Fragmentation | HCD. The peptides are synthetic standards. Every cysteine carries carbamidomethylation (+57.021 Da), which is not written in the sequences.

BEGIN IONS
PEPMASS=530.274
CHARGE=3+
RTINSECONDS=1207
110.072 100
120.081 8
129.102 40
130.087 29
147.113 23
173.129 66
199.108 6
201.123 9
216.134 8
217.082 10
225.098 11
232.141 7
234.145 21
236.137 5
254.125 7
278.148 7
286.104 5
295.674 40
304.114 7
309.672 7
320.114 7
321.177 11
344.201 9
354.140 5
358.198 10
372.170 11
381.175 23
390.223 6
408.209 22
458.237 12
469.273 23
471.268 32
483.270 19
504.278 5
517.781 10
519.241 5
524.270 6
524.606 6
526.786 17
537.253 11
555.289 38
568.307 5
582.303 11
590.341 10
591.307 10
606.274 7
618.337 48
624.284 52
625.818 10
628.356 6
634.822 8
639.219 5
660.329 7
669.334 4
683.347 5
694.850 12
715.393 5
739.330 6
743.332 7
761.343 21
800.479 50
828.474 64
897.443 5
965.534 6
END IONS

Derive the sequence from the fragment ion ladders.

Precursor: m/z 530.274; charge: 3+; neutral mass: 1587.800 Da.

y series, read from the C-terminus, beginning at water plus a proton (19.018):
y1 147.113: +128.095 = K
y2 234.145: +87.032 = S
y3 321.177: +87.032 = S
y4 408.209: +87.032 = S
y5 537.253: +129.044 = E
y6 624.284: +87.031 = S
y7 761.343: +137.059 = H
From: last y ion; to: whole peptide (MH+); difference: 827.46 = residues left unassigned

Starting from a proton (1.007), the b series reads from the N-terminus:
b2 201.123: +200.116 = a gap, perhaps L/I + S, or T + V
b4 471.268: +270.145 = a gap, perhaps N + R
b5 618.337: +147.069 = F
b6 715.393: +97.056 = P
b7 828.474: +113.081 = L/I
b8 965.534: +137.060 = H

Partial sequence: <200.116><270.145>FPLHSESSSK. Any L could be I.

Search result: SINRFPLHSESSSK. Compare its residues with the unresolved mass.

200.116 Da is SI, whose residues add up to 200.116.
270.145 Da is NR, whose residues add up to 270.144.
Its calculated mass is 1587.801 Da, and the precursor gives 1587.800.

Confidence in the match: very high, 99%
Interpreted peaks: y1 (147.113), y2 (234.145), y3 (321.177), y4 (408.209), y5 (537.253), y6 (624.284), y7 (761.343), y7++ (381.175), y12++ (694.850), b2 (201.123), b4 (471.268), b4++ (236.137), b5 (618.337), b5++ (309.672), b6 (715.393), b6++ (358.198), b7 (828.474), b8 (965.534), b8++ (483.270), b9++ (526.786), b10++ (591.307), b11++ (634.822), y1-H2O (129.102), y1-NH3 (130.087), y2-H2O (216.134), y5-H2O (519.241), y6-H2O (606.274), y7-H2O (743.332), y7-H2O++ (372.170), b9-H2O++ (517.781), b10-H2O++ (582.303), b11-H2O++ (625.818), b12-H2O++ (669.334), a2 (173.129), a5 (590.341), a7 (800.479), p-H2O+++ (524.270), internal-SE (217.082), internal-HS (225.098), internal-SES-H2O (286.104), internal-SES (304.114), internal-HSE (354.140), Imm-H (110.072), Imm-F (120.081), p-H2O+++ iso1 (524.606)
Probable second peptide in the scan: IGPECHDVQPPEGR/3 at m/z 530.92, with y2 (232.141), y4 (458.237), y5 (555.289), y6 (683.347), y8 (897.443)